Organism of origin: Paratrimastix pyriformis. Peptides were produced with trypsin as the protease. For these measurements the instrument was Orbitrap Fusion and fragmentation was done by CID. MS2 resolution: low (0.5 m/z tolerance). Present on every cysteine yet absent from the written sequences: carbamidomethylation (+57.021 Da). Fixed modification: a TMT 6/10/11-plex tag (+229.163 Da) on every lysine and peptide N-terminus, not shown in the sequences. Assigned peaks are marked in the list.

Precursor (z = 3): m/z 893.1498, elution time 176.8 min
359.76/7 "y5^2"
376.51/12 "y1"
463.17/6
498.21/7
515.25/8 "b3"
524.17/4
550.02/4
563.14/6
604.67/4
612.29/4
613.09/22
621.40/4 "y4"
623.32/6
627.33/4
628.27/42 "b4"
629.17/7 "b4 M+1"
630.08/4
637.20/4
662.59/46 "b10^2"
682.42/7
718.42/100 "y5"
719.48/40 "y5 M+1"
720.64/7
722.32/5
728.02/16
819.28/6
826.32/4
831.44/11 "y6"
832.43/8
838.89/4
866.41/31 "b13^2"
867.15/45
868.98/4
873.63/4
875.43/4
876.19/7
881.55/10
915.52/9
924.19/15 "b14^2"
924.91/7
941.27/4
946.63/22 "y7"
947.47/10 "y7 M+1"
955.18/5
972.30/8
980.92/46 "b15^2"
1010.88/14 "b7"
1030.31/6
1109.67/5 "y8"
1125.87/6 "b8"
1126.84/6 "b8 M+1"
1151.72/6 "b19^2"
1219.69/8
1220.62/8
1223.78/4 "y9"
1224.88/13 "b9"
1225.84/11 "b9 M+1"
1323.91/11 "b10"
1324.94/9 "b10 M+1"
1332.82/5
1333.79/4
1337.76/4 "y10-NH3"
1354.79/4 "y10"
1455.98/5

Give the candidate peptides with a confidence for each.
GLDIPWVDVVMNYDLPASSK
P(correct): 99%

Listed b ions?
b3, b4, b7, b8, b9, b10, b13, b14, b15 and b19.

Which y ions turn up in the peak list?
y1, y4, y5, y6, y7, y8, y9 and y10.

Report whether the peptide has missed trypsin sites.
Missed cleavages: none.